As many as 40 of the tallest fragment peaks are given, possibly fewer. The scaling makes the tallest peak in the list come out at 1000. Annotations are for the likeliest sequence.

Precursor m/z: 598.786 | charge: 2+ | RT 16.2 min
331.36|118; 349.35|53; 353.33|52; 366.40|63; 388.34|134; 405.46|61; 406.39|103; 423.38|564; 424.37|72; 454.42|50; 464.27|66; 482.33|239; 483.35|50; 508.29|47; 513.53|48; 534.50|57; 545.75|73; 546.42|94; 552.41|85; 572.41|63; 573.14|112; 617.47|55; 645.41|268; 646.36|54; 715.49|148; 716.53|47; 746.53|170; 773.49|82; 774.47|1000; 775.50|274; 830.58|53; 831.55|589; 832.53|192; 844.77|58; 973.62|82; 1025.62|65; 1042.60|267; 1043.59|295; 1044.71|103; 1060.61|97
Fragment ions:
366.40 → y3
423.38 → y4
552.41 → y5
715.49 → y6
973.62 → y8
353.33 → b3
482.33 → b4
645.41 → b5
774.47 → b6
831.55 → b7
1042.60 → b9
405.46 → y4-H2O
406.39 → y4-NH3
534.50 → y5-H2O
464.27 → b4-H2O
1025.62 → b9-NH3
454.42 → a4
617.47 → a5
424.37 → y4 isotope
483.35 → b4 isotope
646.36 → b5 isotope
716.53 → y6 isotope
775.50 → b6 isotope
832.53 → b7 isotope
First choice: GR(+10)EEYEGPNK(+8)
Probability correct: 99%
Mods: a heavy SILAC label on R2 and a heavy SILAC label on K10 | Calculated monoisotopic mass: 1195.5588 Da | Bonds covered: 7 of 9 | Organism: Mus musculus

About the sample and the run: The sample was obtained from Mus musculus. The study asks whether TET1 has catalytic activity-independent functions at bivalent genes in mouse embryonic stem cells by mapping its protein interactome. FLAG-tagged TET1 immunoprecipitates were compared with empty-vector immunoprecipitates by SILAC, in two label-swapped biological replicates. FLAG immunoprecipitation, SDS elution, SDS-PAGE with 5-7 gel slices per lane, trypsin digestion; nano reverse-phase C18 LC, LTQ-Orbitrap Velos with CID; SILAC light versus heavy (Lys6 or Lys8/Arg10) label swap. Experimental condition: material: embryonic stem cells; silac mix: empty vector IP (light) vs Tet1 FLAG IP (heavy). Proteolysis: trypsin. For these measurements the instrument was LTQ Orbitrap Velos and fragmentation was done by CID. Expect fragment mass errors of up to 0.5 m/z.